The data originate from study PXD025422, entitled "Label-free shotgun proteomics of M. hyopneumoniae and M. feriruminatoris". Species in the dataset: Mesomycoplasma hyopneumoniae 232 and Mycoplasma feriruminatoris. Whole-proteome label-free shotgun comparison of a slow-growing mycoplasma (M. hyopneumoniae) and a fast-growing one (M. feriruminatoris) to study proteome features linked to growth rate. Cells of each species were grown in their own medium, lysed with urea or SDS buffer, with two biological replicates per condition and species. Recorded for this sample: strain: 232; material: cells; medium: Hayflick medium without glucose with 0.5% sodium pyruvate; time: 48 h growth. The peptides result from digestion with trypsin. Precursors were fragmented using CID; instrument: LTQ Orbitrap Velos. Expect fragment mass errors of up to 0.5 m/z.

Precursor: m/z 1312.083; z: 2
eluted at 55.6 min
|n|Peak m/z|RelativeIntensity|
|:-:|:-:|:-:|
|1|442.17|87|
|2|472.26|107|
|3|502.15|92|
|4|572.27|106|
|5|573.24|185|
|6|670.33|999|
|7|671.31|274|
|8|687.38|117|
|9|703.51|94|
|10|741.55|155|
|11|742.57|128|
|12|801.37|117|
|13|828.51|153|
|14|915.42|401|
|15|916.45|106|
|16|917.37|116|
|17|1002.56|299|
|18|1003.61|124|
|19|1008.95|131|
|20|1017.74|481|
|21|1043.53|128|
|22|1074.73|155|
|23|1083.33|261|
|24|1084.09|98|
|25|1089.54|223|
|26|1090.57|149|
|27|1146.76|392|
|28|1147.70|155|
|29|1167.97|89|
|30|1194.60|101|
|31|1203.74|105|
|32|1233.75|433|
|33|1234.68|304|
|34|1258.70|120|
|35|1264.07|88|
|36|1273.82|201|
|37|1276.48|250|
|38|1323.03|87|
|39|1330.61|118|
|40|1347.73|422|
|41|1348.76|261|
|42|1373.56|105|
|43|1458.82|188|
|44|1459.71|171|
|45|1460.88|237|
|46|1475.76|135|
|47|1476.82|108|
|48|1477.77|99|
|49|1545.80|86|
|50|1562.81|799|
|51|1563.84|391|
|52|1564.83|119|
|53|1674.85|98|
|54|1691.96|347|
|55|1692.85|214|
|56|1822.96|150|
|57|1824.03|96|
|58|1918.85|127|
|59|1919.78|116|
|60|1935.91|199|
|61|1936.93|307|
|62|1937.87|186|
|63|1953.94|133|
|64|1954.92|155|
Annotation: 502.15 y6; 670.33 y8 +PA; 741.55 y9 +A; 828.51 y10 +S; 915.42 y11 +S; 1002.56 y12 +S; 1089.54 y13 +S; 1146.76 y14 +G; 1233.75 y15 +S; 1347.73 y16 +N; 1475.76 y17 +Q; 1562.81 y18 +S; 1691.96 y19 +E; 1822.96 y20 +M; 1936.93 y21 +N; 1017.74 y22 2+ +P; 1083.33 y23 2+ +M; 687.38 b6; 801.37 b7 +N; 1276.48 b11; 1953.94 b19; 1330.61 y16-NH3; 1458.82 y17-NH3; 1545.80 y18-NH3; 1674.85 y19-NH3; 1918.85 y21-H2O; 442.17 b4-NH3; 572.27 b5-H2O; 1043.53 b9-H2O; 1258.70 b11-H2O; 1373.56 b12-NH3; 1935.91 b19-H2O; 573.24 b5-NH3 or y7; 671.31 y8 M+1; 916.45 y11 M+1; 1003.61 y12 M+1; 1090.57 y13 M+1; 1147.70 y14 M+1; 1234.68 y15 M+1; 1348.76 y16 M+1; 1476.82 y17 M+1; 1563.84 y18 M+1; 1692.85 y19 M+1; 1824.03 y20 M+1; 1919.78 y21-H2O M+1; 1937.87 y21 M+1; 1954.92 b19 M+1
Possible peptides:
  QAMQMPNMESQNSGSSSSAPAAAAAAK (almost certain, 99%)
Modified residues: none | Elemental formula: C103H171N33O41S3 | Matched intensity: 84% | Backbone bonds with an ion: 17 of 26 | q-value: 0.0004 | Residues the ladder does not order: Q1-Q4, P20-A21, A22-K27